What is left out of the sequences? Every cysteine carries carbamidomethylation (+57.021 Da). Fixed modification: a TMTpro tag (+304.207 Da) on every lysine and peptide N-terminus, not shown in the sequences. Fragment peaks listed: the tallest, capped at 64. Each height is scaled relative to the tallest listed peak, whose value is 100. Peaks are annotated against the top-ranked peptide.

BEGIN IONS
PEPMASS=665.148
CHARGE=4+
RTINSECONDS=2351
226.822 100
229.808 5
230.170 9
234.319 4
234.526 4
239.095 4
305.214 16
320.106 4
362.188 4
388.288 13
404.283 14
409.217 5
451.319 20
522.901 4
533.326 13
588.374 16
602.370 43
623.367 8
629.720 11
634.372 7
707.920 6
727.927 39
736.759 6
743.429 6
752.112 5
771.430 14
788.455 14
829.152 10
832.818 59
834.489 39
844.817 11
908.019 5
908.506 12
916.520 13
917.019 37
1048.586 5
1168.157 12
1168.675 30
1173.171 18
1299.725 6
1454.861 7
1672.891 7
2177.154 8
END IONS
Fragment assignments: 602.370 -> b5(2+), 727.927 -> y8(2+), 451.319 -> y1, 305.214 -> whole tag, 404.283 -> b1, 771.430 -> b4, 533.326 -> b2, 629.720 -> y9(3+), 623.367 -> y3, 634.372 -> b3, 707.920 -> b7(2+)
Shortlist: {"VETHKPNSTKGDK": "99%"}
Modified residues: only the fixed ones | Molecular formula: C92[13C]28H201N23[15N]8O34 | Theoretical neutral mass: 2656.5654 Da | Backbone bonds with an ion: 8 of 12 | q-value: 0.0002 | Protein: A rare lipoprotein A (rlpA, Q6MI39) | Protein positions: 131-143 | Order taken from the database: P6-N7, S8-K10, G11-D12

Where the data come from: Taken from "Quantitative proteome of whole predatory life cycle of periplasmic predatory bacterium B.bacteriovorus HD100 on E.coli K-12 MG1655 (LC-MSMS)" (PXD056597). The sample comes from Bdellovibrio bacteriovorus HD100. Conditions of this sample: strain: HD100 and K-12 MG1655; material: cell pellet; genotype: wild type; medium: Ca/HEPES buffer. Enzyme: trypsin. MS instrument: Orbitrap Fusion Lumos.